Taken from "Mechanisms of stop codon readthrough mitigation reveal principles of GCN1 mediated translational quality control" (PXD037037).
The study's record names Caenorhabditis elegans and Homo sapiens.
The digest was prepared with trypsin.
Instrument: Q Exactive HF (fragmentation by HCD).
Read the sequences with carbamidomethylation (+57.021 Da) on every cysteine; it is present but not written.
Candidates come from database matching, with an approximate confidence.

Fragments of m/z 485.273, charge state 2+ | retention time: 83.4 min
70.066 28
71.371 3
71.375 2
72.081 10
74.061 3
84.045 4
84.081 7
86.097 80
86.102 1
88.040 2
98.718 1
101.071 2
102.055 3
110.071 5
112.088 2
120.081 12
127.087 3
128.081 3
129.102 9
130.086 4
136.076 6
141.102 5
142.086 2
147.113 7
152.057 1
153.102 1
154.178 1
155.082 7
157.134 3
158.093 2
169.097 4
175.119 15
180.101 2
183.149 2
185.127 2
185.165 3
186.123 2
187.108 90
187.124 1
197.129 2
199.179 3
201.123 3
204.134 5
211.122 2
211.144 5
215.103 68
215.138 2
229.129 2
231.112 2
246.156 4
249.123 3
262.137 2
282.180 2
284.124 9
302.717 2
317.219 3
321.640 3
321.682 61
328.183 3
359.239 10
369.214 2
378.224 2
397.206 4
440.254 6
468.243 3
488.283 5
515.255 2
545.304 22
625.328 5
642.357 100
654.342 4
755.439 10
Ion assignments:
  70.066 immonium P
  72.081 immonium V
  84.045 immonium E-H2O
  86.097 immonium L/I
  88.040 a1
  102.055 immonium E
  112.088 immonium R-NH3
  127.087 internal-PG-CO
  155.082 internal-PG
  157.134 internal-LA-CO
  158.093 y1-NH3
  175.119 y1
  183.149 internal-LP-CO
  185.127 internal-LA
  187.108 a2
  211.144 internal-LP
  215.103 b2
  229.129 y2-NH3
  246.156 y2
  284.124 internal-PGE
  321.682 y6(2+)
  328.183 b3
  359.239 y3
  378.224 y7(2+)
  397.206 internal-LPGE
  468.243 internal-PGELA
  488.283 y4
  545.304 y5
  625.328 y6-NH3
  642.357 y6
  755.439 y7
Call: DVLPGELAR (almost certain)
Calculated monoisotopic mass: 968.5291 Da
Bonds covered: 7 of 8
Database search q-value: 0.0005
From protein: Glutathione S-transferase P (gst-1, P10299)
Location: 119-127
Taxon: Caenorhabditis elegans
Precursor neutral mass: 968.531 Da
Residues the ladder does not order: D1-V2